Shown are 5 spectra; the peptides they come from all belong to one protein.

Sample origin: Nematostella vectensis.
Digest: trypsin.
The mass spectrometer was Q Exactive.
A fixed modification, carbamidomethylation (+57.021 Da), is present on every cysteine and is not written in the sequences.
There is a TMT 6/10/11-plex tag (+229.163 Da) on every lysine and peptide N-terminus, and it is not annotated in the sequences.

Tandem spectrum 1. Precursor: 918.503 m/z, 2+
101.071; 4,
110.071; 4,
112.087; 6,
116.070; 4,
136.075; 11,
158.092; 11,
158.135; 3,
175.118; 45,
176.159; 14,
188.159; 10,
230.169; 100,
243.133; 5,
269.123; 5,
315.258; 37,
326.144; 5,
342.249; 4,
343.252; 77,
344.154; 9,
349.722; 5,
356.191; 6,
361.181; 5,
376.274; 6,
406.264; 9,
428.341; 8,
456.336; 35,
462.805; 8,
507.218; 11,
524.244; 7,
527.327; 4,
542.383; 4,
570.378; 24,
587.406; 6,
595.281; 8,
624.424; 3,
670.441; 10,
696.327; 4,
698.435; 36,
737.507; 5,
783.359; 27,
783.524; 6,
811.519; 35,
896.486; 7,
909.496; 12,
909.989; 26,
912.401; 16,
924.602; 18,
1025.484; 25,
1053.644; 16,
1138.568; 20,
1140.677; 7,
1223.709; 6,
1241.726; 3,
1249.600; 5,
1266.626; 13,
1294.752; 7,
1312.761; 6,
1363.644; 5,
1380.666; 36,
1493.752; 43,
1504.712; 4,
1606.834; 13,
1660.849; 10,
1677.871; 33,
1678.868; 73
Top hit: LLNQLLESTAYGER (prob. 0.99)
Labelled peaks:
101.071 → immonium Q
112.087 → immonium R-NH3
136.075 → immonium Y
158.092 → y(1)-NH3
175.118 → y(1)
230.169 → whole tag
243.133 → internal-LE
315.258 → a(1)
343.252 → b(1)
344.154 → y(3)-NH3
356.191 → internal-LNQ
361.181 → y(3)
428.341 → a(2)
456.336 → b(2)
507.218 → y(4)-NH3
524.244 → y(4)
542.383 → a(3)
570.378 → b(3)
595.281 → y(5)
670.441 → a(4)
696.327 → y(6)
698.435 → b(4)
783.359 → y(7)
783.524 → a(5)
811.519 → b(5)
909.496 → p-H2O(2+)
909.989 → p-NH3(2+)
912.401 → y(8)
924.602 → b(6)
1025.484 → y(9)
1053.644 → b(7)
1138.568 → y(10)
1140.677 → b(8)
1223.709 → b(9)-H2O
1241.726 → b(9)
1249.600 → y(11)-NH3
1266.626 → y(11)
1294.752 → b(10)-H2O
1312.761 → b(10)
1363.644 → y(12)-NH3
1380.666 → y(12)
1493.752 → y(13)

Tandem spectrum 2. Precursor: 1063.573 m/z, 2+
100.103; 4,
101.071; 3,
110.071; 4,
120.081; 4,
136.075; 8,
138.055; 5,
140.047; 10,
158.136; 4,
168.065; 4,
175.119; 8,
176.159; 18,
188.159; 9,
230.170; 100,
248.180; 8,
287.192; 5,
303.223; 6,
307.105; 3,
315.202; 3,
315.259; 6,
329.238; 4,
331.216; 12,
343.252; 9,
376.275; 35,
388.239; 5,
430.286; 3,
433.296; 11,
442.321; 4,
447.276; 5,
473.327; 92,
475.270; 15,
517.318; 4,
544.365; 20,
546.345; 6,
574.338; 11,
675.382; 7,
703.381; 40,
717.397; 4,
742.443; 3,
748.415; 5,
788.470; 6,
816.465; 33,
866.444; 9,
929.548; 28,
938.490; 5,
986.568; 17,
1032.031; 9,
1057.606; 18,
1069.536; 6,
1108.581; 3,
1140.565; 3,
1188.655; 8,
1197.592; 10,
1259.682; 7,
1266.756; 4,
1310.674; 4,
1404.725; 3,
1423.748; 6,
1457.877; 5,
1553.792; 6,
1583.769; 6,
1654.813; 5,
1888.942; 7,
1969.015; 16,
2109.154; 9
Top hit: TGSVELLGAMAYCAPK (prob. 0.99)
Labelled peaks:
136.075 → immonium Y
230.170 → whole tag
303.223 → a(1)
331.216 → b(1)
376.275 → y(1)
388.239 → b(2)
447.276 → a(3)
473.327 → y(2)
475.270 → b(3)
544.365 → y(3)
546.345 → a(4)
574.338 → b(4)
675.382 → a(5)
703.381 → b(5)
788.470 → a(6)
816.465 → b(6)
929.548 → b(7)
938.490 → y(6)
986.568 → b(8)
1057.606 → b(9)
1069.536 → y(7)
1140.565 → y(8)
1188.655 → b(10)
1197.592 → y(9)
1259.682 → b(11)
1310.674 → y(10)
1404.725 → b(12)-H2O
1423.748 → y(11)

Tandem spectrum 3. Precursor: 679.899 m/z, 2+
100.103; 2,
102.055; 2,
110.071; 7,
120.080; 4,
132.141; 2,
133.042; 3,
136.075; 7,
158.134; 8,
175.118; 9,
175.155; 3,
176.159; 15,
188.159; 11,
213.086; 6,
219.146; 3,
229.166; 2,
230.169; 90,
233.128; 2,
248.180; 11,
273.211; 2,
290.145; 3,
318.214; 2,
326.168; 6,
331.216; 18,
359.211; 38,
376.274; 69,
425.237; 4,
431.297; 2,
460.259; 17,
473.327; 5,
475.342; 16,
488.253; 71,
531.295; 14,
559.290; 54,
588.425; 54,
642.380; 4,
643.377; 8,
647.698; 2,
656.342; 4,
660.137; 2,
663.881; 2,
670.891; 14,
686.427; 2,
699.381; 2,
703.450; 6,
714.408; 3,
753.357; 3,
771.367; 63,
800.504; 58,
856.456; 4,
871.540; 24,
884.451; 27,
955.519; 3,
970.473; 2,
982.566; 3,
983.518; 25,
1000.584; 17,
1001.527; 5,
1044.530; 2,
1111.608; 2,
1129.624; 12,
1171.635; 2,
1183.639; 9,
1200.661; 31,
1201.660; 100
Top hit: EEAPDLVK (prob. 0.99)
Labelled peaks:
102.055 → immonium E
213.086 → internal-PD
230.169 → whole tag
326.168 → internal-PDL
331.216 → a(1)
359.211 → b(1)
376.274 → y(1)
425.237 → internal-PDLV
460.259 → a(2)
475.342 → y(2)
488.253 → b(2)
531.295 → a(3)
559.290 → b(3)
588.425 → y(3)
656.342 → b(4)
670.891 → p-H2O(2+)
686.427 → y(4)-NH3
703.450 → y(4)
753.357 → b(5)-H2O
771.367 → b(5)
800.504 → y(5)
856.456 → a(6)
871.540 → y(6)
884.451 → b(6)
955.519 → a(7)
982.566 → y(7)-H2O
983.518 → b(7)
1000.584 → y(7)

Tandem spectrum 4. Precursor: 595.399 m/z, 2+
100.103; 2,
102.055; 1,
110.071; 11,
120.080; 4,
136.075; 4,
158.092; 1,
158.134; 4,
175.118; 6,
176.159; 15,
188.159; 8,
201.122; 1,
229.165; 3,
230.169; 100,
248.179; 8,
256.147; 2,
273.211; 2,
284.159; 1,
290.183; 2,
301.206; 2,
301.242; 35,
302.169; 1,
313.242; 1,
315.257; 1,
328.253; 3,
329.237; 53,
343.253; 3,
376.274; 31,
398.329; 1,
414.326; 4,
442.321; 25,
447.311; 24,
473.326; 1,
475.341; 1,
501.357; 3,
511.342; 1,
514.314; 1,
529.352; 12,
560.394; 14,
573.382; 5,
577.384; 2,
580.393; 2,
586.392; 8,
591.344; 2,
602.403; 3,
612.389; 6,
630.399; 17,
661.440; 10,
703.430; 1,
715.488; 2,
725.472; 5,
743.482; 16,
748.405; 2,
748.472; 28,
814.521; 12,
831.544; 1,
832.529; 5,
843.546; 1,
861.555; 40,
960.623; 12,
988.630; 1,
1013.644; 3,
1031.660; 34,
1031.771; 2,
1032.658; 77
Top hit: VLSTLAK (prob. 0.99)
Labelled peaks:
201.122 → internal-LS
230.169 → whole tag
284.159 → internal-LST-H2O
301.242 → a(1)
302.169 → internal-LST
329.237 → b(1)
376.274 → y(1)
414.326 → a(2)
442.321 → b(2)
447.311 → y(2)
501.357 → a(3)
511.342 → b(3)-H2O
529.352 → b(3)
560.394 → y(3)
586.392 → p-H2O(2+)
602.403 → a(4)
612.389 → b(4)-H2O
630.399 → b(4)
661.440 → y(4)
715.488 → a(5)
725.472 → b(5)-H2O
743.482 → b(5)
748.472 → y(5)
814.521 → b(6)
843.546 → y(6)-H2O
861.555 → y(6)

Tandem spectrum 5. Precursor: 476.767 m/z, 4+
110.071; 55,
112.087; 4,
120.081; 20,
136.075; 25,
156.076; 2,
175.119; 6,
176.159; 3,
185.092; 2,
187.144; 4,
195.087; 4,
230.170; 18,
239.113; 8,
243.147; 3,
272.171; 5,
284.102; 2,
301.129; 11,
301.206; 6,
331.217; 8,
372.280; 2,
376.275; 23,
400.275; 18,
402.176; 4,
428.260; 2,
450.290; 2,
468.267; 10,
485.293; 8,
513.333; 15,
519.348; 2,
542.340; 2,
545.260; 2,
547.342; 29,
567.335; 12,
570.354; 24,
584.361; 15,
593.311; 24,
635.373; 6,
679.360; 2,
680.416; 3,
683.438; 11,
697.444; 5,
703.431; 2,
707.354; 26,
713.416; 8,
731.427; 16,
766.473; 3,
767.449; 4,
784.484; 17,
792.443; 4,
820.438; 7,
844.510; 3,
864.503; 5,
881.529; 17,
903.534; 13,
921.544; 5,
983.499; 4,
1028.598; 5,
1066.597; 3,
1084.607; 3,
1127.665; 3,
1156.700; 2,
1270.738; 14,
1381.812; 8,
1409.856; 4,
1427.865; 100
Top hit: TFDNLYHTIGHK (prob. 0.99)
Labelled peaks:
110.071 → immonium H
120.081 → immonium F
136.075 → immonium Y
195.087 → internal-GH
230.170 → whole tag
239.113 → internal-HT
301.129 → internal-YH
331.217 → b(1)
376.275 → y(1)
402.176 → internal-YHT
450.290 → a(2)
513.333 → y(2)
570.354 → y(3)
593.311 → b(3)
679.360 → a(4)
683.438 → y(4)
707.354 → b(4)
766.473 → y(5)-H2O
784.484 → y(5)
792.443 → a(5)
820.438 → b(5)
903.534 → y(6)-H2O
921.544 → y(6)
983.499 → b(6)
1066.597 → y(7)-H2O
1084.607 → y(7)

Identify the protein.
TOG domain-containing protein (NEMVEDRAFT_v1g168356, A7SAH1).

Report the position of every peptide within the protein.
EEAPDLVK (28-35), LLNQLLESTAYGER (37-50), TGSVELLGAMAYCAPK (171-186), TFDNLYHTIGHK (684-695), VLSTLAK (1206-1212).

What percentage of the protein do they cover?
The coverage comes to 57 of 1330 residues, or 4%.